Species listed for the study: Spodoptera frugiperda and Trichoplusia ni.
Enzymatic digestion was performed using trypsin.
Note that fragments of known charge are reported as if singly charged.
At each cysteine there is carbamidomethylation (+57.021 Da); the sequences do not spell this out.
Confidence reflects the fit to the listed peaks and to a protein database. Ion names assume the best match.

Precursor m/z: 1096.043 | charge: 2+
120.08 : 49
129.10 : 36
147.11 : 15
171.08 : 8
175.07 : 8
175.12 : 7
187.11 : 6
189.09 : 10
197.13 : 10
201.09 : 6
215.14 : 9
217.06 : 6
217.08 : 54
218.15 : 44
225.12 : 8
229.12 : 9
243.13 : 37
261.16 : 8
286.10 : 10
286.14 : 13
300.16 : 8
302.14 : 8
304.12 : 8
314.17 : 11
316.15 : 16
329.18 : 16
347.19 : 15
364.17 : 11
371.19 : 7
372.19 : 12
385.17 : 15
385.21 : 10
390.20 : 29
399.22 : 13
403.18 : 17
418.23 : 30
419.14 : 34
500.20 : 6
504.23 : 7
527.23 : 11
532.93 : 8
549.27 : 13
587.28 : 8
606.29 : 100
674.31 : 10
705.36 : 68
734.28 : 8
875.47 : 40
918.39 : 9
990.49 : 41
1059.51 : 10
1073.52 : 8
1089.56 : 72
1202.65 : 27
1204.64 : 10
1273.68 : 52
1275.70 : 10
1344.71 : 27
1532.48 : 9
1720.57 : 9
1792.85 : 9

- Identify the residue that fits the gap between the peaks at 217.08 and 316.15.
  Observed 99.07, residue mass 99.07, matched to valine (V).

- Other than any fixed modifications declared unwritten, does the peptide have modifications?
  The answer is no.

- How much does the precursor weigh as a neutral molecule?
  2190.071 Da, obtained as 2 × (m/z − 1.00728).

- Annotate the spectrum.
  {"129.10": "y1-H2O", "147.11": "y1", "175.07": "internal SS", "187.11": "internal VS", "189.09": "a2", "201.09": "internal AE", "217.08": "b2", "218.15": "y2", "229.12": "internal DL", "286.10": "internal SSE-H2O", "286.14": "internal VDA", "300.16": "internal DLA", "304.12": "internal SSE", "316.15": "b3", "329.18": "y3-H2O", "347.19": "y3", "371.19": "internal DLAA", "385.17": "b4-H2O", "399.22": "internal ALVD", "403.18": "b4", "418.23": "y4", "419.14": "internal SSED", "549.27": "y5", "606.29": "y6", "705.36": "y7", "734.28": "b7", "875.47": "y9", "918.39": "b9", "990.49": "y10", "1089.56": "y11", "1202.65": "y12", "1273.68": "y13", "1344.71": "y14"}

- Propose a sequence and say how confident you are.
  TDVSSEDLAALVDAVVGMAEAK
Estimated probability: 99%
Competing matches: none close

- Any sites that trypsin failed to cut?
  No missed cleavages.

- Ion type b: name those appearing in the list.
  b2, b3, b4, b7 and b9.

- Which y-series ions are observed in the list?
  y1, y2, y3, y4, y5, y6, y7, y9, y10, y11, y12, y13 and y14.

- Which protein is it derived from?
  Uncharacterized protein CG7065 isoform X1 (LOC118262423, A0A9R0CUE5, Spodoptera frugiperda), residues 889 to 910; it is shared, with other genes numbering 1.